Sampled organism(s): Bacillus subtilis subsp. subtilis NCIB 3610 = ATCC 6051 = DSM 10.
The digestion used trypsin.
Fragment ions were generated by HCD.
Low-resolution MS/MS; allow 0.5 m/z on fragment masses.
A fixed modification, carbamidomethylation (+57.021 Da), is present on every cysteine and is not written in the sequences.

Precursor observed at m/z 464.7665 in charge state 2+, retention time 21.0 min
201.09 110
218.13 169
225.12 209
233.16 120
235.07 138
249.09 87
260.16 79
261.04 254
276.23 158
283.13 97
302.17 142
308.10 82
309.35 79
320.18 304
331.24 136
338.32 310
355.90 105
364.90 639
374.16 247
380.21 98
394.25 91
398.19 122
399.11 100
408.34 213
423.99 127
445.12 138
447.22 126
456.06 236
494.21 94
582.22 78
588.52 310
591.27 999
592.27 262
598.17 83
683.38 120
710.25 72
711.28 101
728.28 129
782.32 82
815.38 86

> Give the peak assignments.
218.13 = y2+, 331.24 = y3+, 494.21 = y4+, 591.27 = y5+, 728.28 = y6+, 364.90 = y6++, 815.38 = y7+, 408.34 = y7++, 201.09 = b2+, 338.32 = b3+, 598.17 = b5+, 711.28 = b6+, 782.32 = b7+, 710.25 = y6-H2O+, 320.18 = b3-H2O+, 683.38 = a6+, 592.27 = y5+ iso1

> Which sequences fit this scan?
LSHPYLAK (confidence 0.99)

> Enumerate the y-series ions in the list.
y2, y3, y4, y5, y6 and y7.